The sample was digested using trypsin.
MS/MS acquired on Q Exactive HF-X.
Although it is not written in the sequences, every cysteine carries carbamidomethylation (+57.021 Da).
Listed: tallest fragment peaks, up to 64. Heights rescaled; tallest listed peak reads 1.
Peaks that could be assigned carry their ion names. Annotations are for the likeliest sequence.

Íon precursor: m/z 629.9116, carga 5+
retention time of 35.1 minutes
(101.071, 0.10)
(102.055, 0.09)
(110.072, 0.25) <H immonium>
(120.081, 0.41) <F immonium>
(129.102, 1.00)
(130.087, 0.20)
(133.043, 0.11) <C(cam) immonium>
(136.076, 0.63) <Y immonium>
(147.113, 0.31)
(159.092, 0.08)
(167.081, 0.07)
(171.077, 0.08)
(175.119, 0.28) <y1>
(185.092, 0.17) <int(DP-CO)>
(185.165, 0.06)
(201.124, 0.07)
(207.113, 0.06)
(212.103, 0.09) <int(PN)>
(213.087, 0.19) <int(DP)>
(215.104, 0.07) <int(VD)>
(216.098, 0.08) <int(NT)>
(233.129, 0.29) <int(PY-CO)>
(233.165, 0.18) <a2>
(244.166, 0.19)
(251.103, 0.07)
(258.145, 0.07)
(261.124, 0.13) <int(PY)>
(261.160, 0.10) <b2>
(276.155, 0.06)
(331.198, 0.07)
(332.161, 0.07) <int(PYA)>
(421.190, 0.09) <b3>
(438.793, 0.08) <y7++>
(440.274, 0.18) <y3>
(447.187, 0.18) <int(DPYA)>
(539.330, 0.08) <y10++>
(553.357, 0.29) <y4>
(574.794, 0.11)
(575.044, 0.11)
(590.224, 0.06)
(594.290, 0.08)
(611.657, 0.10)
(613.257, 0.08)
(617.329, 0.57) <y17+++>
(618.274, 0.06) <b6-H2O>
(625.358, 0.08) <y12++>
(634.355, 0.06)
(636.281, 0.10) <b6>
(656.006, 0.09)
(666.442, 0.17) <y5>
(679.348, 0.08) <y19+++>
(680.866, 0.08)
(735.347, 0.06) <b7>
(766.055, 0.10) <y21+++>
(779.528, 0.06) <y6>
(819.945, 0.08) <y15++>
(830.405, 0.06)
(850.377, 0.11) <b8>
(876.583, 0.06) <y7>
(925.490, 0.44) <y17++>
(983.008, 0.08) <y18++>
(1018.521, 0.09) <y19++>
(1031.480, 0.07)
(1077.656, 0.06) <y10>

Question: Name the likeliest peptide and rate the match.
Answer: FLCTGGVDPYADPNTCKGDSGGPLIIHKR
Estimated confidence: 99%

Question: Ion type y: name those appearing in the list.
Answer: y1, y3, y4, y5, y6, y7, y10, y12, y15, y17, y18, y19 and y21.

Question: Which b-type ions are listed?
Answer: b2, b3, b6, b7 and b8.

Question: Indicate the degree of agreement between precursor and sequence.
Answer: The theoretical m/z is 629.9097, which gives an error of +3.0 ppm.

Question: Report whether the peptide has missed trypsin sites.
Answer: The number of missed sites is 2: after K17 and K28.